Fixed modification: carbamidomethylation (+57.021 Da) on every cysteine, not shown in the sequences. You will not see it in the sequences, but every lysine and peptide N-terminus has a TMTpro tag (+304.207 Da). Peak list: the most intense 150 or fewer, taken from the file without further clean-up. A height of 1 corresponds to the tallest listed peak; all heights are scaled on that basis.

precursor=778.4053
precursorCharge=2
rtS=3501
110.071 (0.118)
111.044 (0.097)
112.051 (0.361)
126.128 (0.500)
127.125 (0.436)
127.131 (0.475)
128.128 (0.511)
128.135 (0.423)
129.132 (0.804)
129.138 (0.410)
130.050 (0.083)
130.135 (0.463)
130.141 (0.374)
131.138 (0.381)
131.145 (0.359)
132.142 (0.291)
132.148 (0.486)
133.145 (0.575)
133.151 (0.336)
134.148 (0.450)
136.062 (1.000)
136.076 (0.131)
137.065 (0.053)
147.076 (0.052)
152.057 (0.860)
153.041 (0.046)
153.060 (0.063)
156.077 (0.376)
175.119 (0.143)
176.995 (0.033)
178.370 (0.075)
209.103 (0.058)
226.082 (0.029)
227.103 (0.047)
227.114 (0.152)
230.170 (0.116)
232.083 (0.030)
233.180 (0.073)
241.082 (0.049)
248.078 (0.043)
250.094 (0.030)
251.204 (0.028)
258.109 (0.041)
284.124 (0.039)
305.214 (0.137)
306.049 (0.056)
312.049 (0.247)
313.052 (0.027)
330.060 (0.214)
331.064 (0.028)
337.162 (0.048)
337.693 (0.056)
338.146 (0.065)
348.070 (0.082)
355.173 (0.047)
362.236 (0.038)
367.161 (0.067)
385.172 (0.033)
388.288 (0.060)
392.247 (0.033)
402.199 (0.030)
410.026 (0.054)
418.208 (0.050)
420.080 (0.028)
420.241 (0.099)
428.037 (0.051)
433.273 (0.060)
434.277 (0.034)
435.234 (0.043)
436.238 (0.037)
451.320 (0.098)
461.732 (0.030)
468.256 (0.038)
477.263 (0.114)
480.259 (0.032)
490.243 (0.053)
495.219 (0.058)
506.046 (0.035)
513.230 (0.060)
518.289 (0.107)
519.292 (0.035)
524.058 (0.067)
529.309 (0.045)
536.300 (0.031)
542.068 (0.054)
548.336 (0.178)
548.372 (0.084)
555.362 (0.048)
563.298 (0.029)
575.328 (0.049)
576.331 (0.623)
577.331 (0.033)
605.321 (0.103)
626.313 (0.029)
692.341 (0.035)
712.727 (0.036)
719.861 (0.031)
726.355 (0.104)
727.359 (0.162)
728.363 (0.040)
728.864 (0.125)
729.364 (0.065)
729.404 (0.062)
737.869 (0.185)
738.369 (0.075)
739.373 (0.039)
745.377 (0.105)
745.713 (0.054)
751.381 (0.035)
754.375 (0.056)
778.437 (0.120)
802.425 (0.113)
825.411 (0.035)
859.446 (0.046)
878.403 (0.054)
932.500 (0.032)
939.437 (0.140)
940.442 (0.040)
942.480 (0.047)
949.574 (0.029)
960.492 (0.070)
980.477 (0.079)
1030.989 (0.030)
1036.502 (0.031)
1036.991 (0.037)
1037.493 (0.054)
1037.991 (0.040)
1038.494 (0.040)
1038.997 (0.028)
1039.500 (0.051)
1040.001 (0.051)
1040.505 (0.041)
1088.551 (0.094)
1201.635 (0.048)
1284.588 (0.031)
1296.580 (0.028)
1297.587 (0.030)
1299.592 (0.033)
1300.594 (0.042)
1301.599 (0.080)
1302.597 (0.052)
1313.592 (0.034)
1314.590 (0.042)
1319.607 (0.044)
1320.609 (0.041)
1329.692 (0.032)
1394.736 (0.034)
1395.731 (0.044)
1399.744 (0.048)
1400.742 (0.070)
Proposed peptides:
* DGVPEGTQLQAH (confidence 99%)
Monoisotopic mass: 1554.7963 Da; Explained intensity: 55%; Bonds covered: 10 of 11; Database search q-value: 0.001; Protein: Y-box-binding protein 3 (Ybx3, Q9JKB3); Protein's organism: Mus musculus; Residues whose order the peaks leave open: P4-E5
Assigned peaks:
  156.077 y1
  227.114 y2
  355.173 y3
  468.256 y4
  980.477 y9
  420.241 b1
  477.263 b2
  576.331 b3
  802.425 b5
  859.446 b6
  960.492 b7
  1088.551 b8
  1201.635 b9
  1329.692 b10
  1400.742 b11
  209.103 y2-H2O
  337.162 y3-H2O
  338.146 y3-NH3
  942.480 b7-H2O
  392.247 a1
  548.336 a3
  932.500 a7
  284.124 PEG internal
  385.172 PEGT internal
  513.230 PEGTQ internal
  626.313 PEGTQL internal
  110.071 immonium H
  305.214 whole tag
  126.128 reporter
  127.125 reporter
  127.131 reporter
  128.128 reporter
  128.135 reporter
  129.132 reporter
  129.138 reporter
  130.135 reporter
  130.141 reporter
  131.138 reporter
  131.145 reporter
  132.142 reporter
  132.148 reporter
  133.145 reporter
  133.151 reporter
  134.148 reporter
  577.331 b3 isotope

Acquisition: The sample derives from Mus musculus. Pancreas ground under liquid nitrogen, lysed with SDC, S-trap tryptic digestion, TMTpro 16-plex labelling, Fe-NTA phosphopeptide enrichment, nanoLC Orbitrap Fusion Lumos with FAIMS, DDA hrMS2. Conditions of this sample: material: pancreas tissue; extract: phosphopeptide enrichment (Fe-NTA). Peptides were generated by digestion with trypsin. Instrument: Orbitrap Fusion Lumos, HCD.